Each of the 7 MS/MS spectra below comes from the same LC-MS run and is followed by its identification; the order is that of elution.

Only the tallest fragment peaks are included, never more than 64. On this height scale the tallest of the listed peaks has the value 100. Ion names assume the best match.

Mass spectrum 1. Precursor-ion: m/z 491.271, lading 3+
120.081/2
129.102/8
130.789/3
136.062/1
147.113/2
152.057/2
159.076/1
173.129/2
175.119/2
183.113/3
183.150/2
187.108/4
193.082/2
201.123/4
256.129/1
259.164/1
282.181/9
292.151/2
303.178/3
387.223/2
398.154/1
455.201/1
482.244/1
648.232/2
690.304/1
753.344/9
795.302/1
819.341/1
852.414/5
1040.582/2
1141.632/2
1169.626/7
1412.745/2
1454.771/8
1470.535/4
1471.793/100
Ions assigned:
175.119 → y1
303.178 → y2
690.304 → y5
819.341 → y6
1040.582 → b8
1169.626 → b9
1141.632 → a9
1471.793 → precursor
Candidate peptides:
#1 RRKVLEEEEQR [probable, 90%]
Elemental formula: C60H106N22O21
Species: Homo sapiens
Residues whose order the peaks leave open: R1-L5

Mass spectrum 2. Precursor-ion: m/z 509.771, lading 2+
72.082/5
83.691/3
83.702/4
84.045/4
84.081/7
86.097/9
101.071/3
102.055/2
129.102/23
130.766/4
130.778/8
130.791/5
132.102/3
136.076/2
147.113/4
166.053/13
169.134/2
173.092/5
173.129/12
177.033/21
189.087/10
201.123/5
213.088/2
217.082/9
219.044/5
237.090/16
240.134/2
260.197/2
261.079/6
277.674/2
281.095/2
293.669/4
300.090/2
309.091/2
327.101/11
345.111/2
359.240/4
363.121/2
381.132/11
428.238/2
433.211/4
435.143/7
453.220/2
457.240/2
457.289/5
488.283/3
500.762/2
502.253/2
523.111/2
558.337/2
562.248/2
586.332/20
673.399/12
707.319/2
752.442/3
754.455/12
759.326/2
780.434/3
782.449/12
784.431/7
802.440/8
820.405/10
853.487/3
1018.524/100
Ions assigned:
166.053 → y1
237.090 → y2
433.211 → y4
586.332 → b5
293.669 → b5++
782.449 → b7
853.487 → b8
102.055 → y1-CH4SO
173.092 → y2-CH4SO
558.337 → a5
754.455 → a7
500.762 → precursor-H2O++
72.082 → imm V
84.045 → imm Q-NH3
101.071 → imm Q
Candidate peptides:
#1 TRTVQPVAM[+15.9949] [probable, 90%]
Elemental formula: C42H75N13O14S
Species: Homo sapiens
Residues whose order the peaks leave open: T1-Q5, P6-V7

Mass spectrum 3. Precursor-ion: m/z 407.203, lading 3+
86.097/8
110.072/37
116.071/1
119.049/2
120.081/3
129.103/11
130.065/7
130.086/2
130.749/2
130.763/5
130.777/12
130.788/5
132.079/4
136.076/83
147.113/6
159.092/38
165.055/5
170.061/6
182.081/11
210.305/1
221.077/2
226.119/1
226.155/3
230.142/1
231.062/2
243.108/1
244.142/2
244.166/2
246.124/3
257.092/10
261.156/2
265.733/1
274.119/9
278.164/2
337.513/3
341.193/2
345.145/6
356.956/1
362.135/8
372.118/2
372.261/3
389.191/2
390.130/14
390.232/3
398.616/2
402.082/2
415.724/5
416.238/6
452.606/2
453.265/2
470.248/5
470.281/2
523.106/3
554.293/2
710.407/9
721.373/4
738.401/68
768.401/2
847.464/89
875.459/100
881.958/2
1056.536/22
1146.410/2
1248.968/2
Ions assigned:
182.081 → y1
345.145 → y2
244.142 → b4++
341.193 → b6++
738.401 → b7
875.459 → b8
470.248 → b4-NH3
721.373 → b7-NH3
710.407 → a7
847.464 → a8
389.191 → int PPGH
110.072 → imm H
136.076 → imm Y
Candidate peptides:
#1 RRSSPPGHYY [secure, 99%]
Elemental formula: C54H78N18O15
Species: Homo sapiens
Residues whose order the peaks leave open: R1-S4

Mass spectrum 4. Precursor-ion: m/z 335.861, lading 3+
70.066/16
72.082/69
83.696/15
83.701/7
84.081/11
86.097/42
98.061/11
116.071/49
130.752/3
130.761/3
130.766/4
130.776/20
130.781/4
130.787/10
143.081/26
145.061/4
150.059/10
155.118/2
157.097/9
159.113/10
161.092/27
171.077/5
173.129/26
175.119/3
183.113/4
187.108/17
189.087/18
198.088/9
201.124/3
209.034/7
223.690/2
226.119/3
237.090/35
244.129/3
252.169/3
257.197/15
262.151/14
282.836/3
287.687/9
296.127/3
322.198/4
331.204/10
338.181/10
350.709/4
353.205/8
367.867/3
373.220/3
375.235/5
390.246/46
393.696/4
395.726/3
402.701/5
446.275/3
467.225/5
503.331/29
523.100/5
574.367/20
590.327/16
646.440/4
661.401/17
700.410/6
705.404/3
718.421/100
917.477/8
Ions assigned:
390.246 → y3
503.331 → y4
252.169 → y4++
574.367 → y5
287.687 → y5++
661.401 → y6
331.204 → y6++
718.421 → y7
189.087 → b2
373.220 → y3-NH3
322.198 → y6-H2O++
700.410 → y7-H2O
350.709 → y7-H2O++
171.077 → b2-H2O
161.092 → a2
145.061 → int GS
157.097 → int VG
173.129 → int TV-CO
183.113 → int TV-H2O
201.124 → int TV
226.119 → int VGS-H2O
244.129 → int VGS
72.082 → imm V
84.081 → imm K-NH3
86.097 → imm L/I
Candidate peptides:
#1 STVGSAISRK [secure, 99%]
Elemental formula: C41H76N14O15
Species: Homo sapiens
Residues whose order the peaks leave open: S1-T2, S8-K10

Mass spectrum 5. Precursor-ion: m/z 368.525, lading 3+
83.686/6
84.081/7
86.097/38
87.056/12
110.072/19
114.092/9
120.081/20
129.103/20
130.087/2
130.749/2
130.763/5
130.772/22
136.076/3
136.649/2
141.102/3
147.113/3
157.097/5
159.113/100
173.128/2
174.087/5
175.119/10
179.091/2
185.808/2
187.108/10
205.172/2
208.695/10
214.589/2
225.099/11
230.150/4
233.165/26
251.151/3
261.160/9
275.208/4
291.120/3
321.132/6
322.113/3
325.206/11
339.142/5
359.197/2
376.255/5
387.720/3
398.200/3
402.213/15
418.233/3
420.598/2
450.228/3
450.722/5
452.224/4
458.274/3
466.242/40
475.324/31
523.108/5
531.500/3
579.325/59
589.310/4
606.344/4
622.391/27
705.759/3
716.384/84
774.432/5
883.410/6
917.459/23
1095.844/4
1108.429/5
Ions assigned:
175.119 → y1
466.242 → y3
579.325 → y4
716.384 → y5
402.213 → y6++
917.459 → y7
187.108 → b2
450.228 → y7-H2O++
450.722 → y7-NH3++
159.113 → a2
225.099 → int SH
251.151 → int HI
321.132 → int NSH-H2O
339.142 → int NSH
452.224 → int NSHI
86.097 → imm L/I
87.056 → imm N
110.072 → imm H
136.076 → imm Y
Candidate peptides:
#1 SVNSHIYQR [secure, 99%]
Elemental formula: C47H74N16O15
Species: Homo sapiens
Residues whose order the peaks leave open: S1-V2, Y7-Q8

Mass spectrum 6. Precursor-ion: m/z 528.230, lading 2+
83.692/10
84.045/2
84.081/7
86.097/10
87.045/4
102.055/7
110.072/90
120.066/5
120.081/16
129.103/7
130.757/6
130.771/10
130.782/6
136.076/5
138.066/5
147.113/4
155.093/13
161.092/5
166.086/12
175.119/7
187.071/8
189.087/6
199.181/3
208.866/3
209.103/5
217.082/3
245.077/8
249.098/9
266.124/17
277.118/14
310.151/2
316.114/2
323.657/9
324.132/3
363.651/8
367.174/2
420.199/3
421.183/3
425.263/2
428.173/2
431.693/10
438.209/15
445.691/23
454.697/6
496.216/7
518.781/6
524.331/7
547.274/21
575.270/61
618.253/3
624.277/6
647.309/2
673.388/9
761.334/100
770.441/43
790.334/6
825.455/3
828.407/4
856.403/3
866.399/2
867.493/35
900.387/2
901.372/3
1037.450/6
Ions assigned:
166.086 → y1
618.253 → y5
790.334 → y7
266.124 → b2
367.174 → b3
438.209 → b4
575.270 → b5
323.657 → b6++
761.334 → b7
445.691 → b8++
277.118 → y2-H2O
900.387 → y8-H2O
901.372 → y8-NH3
249.098 → b2-NH3
420.199 → b4-H2O
421.183 → b4-NH3
547.274 → a5
187.071 → int AD
209.103 → int AH
217.082 → int DE-CO
245.077 → int DE
310.151 → int TAH
316.114 → int ADE
324.132 → int HAD
84.045 → imm E-H2O
102.055 → imm E
110.072 → imm H
120.081 → imm F
Candidate peptides:
#1 HQTAHADEF [secure, 99%]
Elemental formula: C45H62N14O16
Species: Homo sapiens
Residues whose order the peaks leave open: H1-Q2

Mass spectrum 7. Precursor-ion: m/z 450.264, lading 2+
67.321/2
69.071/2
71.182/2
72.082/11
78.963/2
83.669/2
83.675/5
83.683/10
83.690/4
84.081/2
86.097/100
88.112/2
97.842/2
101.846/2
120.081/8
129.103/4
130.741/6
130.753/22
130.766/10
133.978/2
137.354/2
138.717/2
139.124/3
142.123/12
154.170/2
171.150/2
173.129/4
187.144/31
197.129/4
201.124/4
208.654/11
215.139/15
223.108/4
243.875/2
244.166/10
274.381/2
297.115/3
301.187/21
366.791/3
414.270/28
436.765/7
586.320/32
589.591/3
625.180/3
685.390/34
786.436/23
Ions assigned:
244.166 → y2
301.187 → y3
414.270 → y4
586.320 → y6
685.390 → y7
786.436 → y8
215.139 → b2
129.103 → y1-H2O
197.129 → b2-H2O
187.144 → a2
173.129 → int TV-CO
201.124 → int TV
72.082 → imm V
84.081 → imm K-NH3
86.097 → imm L/I
Candidate peptides:
#1 ITVGDIGPK [secure, 99%]
Elemental formula: C40H70N10O13
Species: Homo sapiens
Residues whose order the peaks leave open: G4-D5, P8-K9

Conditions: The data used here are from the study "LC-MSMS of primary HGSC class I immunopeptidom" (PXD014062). The sample comes from Homo sapiens. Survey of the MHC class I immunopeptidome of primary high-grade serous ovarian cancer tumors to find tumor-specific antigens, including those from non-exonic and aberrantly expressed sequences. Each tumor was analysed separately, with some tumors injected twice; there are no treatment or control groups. Tumor homogenized in CHAPS lysis buffer; MHC class I peptides immunoprecipitated with W6/32 antibody beads, dried; nano-LC C18 56-min gradient on Q Exactive HF, data-dependent top-20 MS/MS. The sample: material: ovarian tumor tissue; clinical group: high-grade serous ovarian carcinoma; extract: MHC class I immunoprecipitated peptides (W6/32). Proteolytic digestion was not part of the sample preparation. Instrument for these spectra: Q Exactive HF.